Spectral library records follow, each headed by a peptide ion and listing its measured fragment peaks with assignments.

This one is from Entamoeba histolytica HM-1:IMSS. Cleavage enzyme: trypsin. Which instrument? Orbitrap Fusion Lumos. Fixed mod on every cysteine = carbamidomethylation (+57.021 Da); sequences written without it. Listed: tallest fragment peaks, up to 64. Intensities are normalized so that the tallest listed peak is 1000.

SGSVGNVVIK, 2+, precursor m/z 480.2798
[101.071] 138;
[102.055] 50;
[110.071] 107;
[117.066] 180 <a2>;
[120.081] 256;
[129.102] 229 <y1-H2O>;
[130.086] 177 <y1-NH3>;
[133.043] 112;
[136.076] 688;
[141.102] 177;
[145.061] 374 <b2>;
[147.113] 380 <y1>;
[159.113] 320;
[172.072] 56;
[173.128] 103;
[175.119] 195;
[185.165] 257;
[187.071] 56;
[187.107] 80;
[195.088] 100;
[201.123] 72;
[204.098] 63 <a3>;
[213.160] 71;
[214.082] 182 <b3-H2O>;
[218.059] 60;
[230.129] 177;
[231.113] 151;
[232.093] 250 <b3>;
[233.165] 60;
[244.213] 197;
[248.139] 80;
[251.150] 51;
[258.124] 79;
[260.197] 204 <y2>;
[271.140] 199 <int VGN>;
[278.125] 47;
[285.156] 128;
[296.135] 72;
[300.203] 101;
[310.176] 113;
[313.150] 67 <b4-H2O>;
[359.265] 125 <y3>;
[370.208] 234 <int VGNV>;
[377.194] 62;
[432.257] 123;
[470.739] 305;
[508.253] 70;
[519.289] 237;
[520.291] 260;
[527.228] 255;
[572.376] 68 <y5>;
[591.309] 52;
[629.397] 1000 <y6>;
[640.312] 81;
[682.350] 184 <b8-H2O>;
[683.354] 405;
[698.297] 49;
[728.465] 234 <y7>;
[731.367] 54;
[749.377] 485;
[815.496] 144 <y8>;
[830.423] 63;
[862.462] 104;
[872.521] 71 <y9>
Conf.: 99%

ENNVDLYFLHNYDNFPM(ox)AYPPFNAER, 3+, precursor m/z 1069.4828
[226.082] 45 <b2-H2O>;
[244.093] 63 <b2>;
[244.213] 39;
[245.096] 186 <int PM(ox)>;
[252.134] 27;
[316.133] 143 <int PM(ox)A>;
[323.099] 24;
[340.126] 74 <b3-H2O>;
[357.178] 21;
[358.135] 77 <b3>;
[377.146] 20 <int DNF>;
[394.173] 27;
[411.199] 45;
[415.711] 159 <y7²⁺>;
[439.194] 32 <b4-H2O>;
[451.201] 70;
[479.195] 83 <int PM(ox)AY>;
[489.242] 23 <y4>;
[554.222] 32 <b5-H2O>;
[572.228] 25 <b5>;
[623.314] 25;
[636.308] 24 <y5>;
[644.244] 20;
[654.806] 113 <y11²⁺>;
[667.305] 27 <b6-H2O>;
[674.316] 20;
[675.326] 31;
[733.363] 150 <y6>;
[770.385] 20;
[791.309] 23;
[813.392] 79 <y7-NH3>;
[830.416] 1000 <y7>;
[904.400] 40;
[993.478] 164 <y8>;
[993.597] 22;
[995.464] 33;
[1051.465] 41;
[1064.515] 153 <y9>;
[1066.508] 48;
[1074.527] 26;
[1147.551] 39 <y10-CH4SO>;
[1180.564] 20;
[1211.539] 28;
[1230.578] 20;
[1244.605] 168 <y11-CH4SO>;
[1295.578] 32;
[1296.560] 29;
[1308.605] 169 <y11>;
[1359.632] 20 <b11>;
[1426.148] 20;
[1443.641] 25 <b24-NH3²⁺>;
[1523.684] 21;
[1611.296] 24;
[1620.717] 30;
[1637.736] 26 <b13>;
[1734.755] 41 <b14-NH3>;
[1751.763] 37 <b14>;
[1853.823] 24;
[1854.834] 36;
[1870.849] 33 <a15>;
[1880.829] 46 <b15-H2O>;
[1881.819] 67 <b15-NH3>;
[1898.836] 80 <b15>;
[1899.835] 111 <b15+i>
Conf.: 99%

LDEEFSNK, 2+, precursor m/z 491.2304
[110.071] 79;
[112.087] 98;
[120.081] 273 <immonium F>;
[129.102] 520 <y1-H2O>;
[130.086] 95 <y1-NH3>;
[136.076] 82;
[147.113] 209 <y1>;
[155.081] 62;
[157.133] 84;
[175.119] 315;
[183.113] 294;
[189.008] 114;
[191.007] 170;
[201.123] 555 <a2>;
[226.119] 77;
[229.118] 455 <b2>;
[244.129] 87 <y2-NH3>;
[244.213] 85;
[245.077] 204 <int DE>;
[254.126] 57;
[259.092] 97 <int EE>;
[261.156] 306 <y2>;
[272.135] 105;
[289.162] 146;
[311.134] 57;
[313.151] 79;
[331.162] 73 <y3-NH3>;
[336.101] 55;
[336.602] 76;
[346.051] 65;
[348.188] 400 <y3>;
[358.161] 68 <b3>;
[363.111] 89;
[363.609] 149;
[373.050] 72;
[374.048] 83;
[374.119] 203 <int DEE>;
[398.127] 61;
[398.629] 207;
[399.127] 263;
[419.204] 58;
[420.992] 53;
[436.231] 350;
[475.118] 66;
[495.256] 425 <y4>;
[521.188] 57 <int DEEF>;
[545.102] 130;
[547.104] 204;
[606.288] 78 <y5-H2O>;
[608.279] 187;
[624.298] 245 <y5>;
[634.255] 85;
[662.289] 120;
[670.196] 58;
[672.198] 93;
[694.172] 107;
[735.329] 167 <y6-H2O>;
[753.340] 633 <y6>;
[780.219] 62;
[807.219] 89;
[808.215] 145;
[850.357] 109 <y7-H2O>;
[851.349] 83 <y7-NH3>;
[868.367] 1000 <y7>
Conf.: 99%